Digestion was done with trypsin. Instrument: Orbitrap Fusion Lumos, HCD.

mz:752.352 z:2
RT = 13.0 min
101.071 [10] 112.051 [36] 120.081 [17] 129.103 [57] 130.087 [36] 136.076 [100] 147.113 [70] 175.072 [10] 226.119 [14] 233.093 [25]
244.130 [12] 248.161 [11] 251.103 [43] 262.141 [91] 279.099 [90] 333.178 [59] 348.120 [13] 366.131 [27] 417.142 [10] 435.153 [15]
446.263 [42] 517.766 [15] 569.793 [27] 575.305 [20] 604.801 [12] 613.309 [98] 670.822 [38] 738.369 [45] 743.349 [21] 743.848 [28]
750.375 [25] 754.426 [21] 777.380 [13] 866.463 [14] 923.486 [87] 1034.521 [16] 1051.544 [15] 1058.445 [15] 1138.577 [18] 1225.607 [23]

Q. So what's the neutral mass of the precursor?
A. 1502.689 Da = 2 × (m/z − 1.00728).

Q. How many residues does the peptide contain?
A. 13 residues.

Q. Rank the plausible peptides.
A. YDSSQGKYELADK
Assignment confidence: secure, 99%

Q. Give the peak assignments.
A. 101.071 imm Q; 129.103 y1-18; 130.087 y1-17; 136.076 imm Y; 147.113 y1; 175.072 SS internal; 244.130 y2-18; 251.103 a2; 262.141 y2; 279.099 b2; 333.178 y3; 348.120 b3-18; 366.131 b3; 435.153 b4-18; 446.263 y4; 517.766 y9-17^2; 569.793 y10^2; 575.305 y5; 604.801 y11-17^2; 613.309 y11^2; 670.822 y12^2; 738.369 y6; 743.349 prec-18^2; 743.848 prec-17^2; 866.463 y7; 923.486 y8; 1034.521 y9-17; 1051.544 y9; 1058.445 b9; 1138.577 y10; 1225.607 y11